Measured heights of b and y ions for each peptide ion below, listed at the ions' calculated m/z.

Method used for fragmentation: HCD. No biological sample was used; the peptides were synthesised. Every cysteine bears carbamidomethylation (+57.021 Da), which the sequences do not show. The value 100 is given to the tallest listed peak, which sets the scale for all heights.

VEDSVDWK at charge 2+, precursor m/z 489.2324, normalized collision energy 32
(147.1128 13.0) y1
(229.1183 48.0) b2
(333.1921 96.0) y2
(344.1452 7.0) b3
(431.1772 3.0) b4
(448.2191 34.0) y3
(547.2875 9.0) y4
(634.3195 28.0) y5
(749.3464 100.0) y6
(878.3890 60.0) y7

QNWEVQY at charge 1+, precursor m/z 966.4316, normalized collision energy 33
(182.0812 4.1) y1
(243.1088 100.0) b2
(310.1397 20.3) y2
(409.2082 8.1) y3
(429.1881 68.9) b3
(558.2307 75.7) b4
(657.2991 16.2) b5

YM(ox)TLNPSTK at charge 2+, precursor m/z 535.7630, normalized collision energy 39
(147.1128 14.6) y1
(248.1605 22.9) y2
(311.1060 18.8) b2
(335.1925 13.5) y3
(412.1537 6.2) b3
(432.2453 100.0) y4
(546.2882 27.1) y5
(639.2807 2.1) b5
(659.3723 17.7) y6
(760.4199 35.4) y7
(907.4553 3.1) y8

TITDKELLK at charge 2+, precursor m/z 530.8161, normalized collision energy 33
(147.1128 25.9) y1
(215.1390 25.9) b2
(260.1969 7.4) y2
(373.2809 9.3) y3
(423.7502 22.2) y7(2+)
(480.2922 9.3) y8(2+)
(502.3235 9.3) y4
(559.3086 5.6) b5
(630.4185 18.5) y5
(688.3512 5.6) b6
(745.4454 14.8) y6
(801.4352 7.4) b7
(846.4931 100.0) y7
(914.5193 1.9) b8
(959.5771 1.9) y8

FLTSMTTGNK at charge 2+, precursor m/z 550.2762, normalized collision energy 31
(147.1128 12.0) y1
(261.1598 31.0) b2
(318.1772 9.0) y3
(362.2074 5.0) b3
(419.2249 11.0) y4
(449.2395 2.0) b4
(520.2725 21.0) y5
(651.3130 22.0) y6
(738.3451 30.0) y7
(839.3928 100.0) y8
(952.4768 10.0) y9

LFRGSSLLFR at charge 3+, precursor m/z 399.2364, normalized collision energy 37
(175.1190 100.0) y1
(261.1598 8.0) b2
(322.1874 78.0) y2
(417.2609 6.0) b3
(435.2714 98.0) y3
(468.2747 9.0) y8(2+)
(474.2823 4.0) b4
(541.8089 43.0) y9(2+)
(548.3555 17.0) y4
(561.3143 8.0) b5
(635.3875 7.0) y5
(648.3464 50.0) b6
(761.4304 18.0) b7
(779.4410 20.0) y7

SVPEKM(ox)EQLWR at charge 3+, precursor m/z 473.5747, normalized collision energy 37
(175.1190 100.0) y1
(187.1077 51.0) b2
(361.1983 69.4) y2
(474.2823 82.7) y3
(503.7606 19.4) y7(2+)
(568.2819 9.2) y8(2+)
(602.3409 44.9) y4
(616.8082 15.3) y9(2+)
(731.3835 61.2) y5
(878.4189 31.6) y6
(1006.5139 9.2) y7
(1135.5564 6.1) y8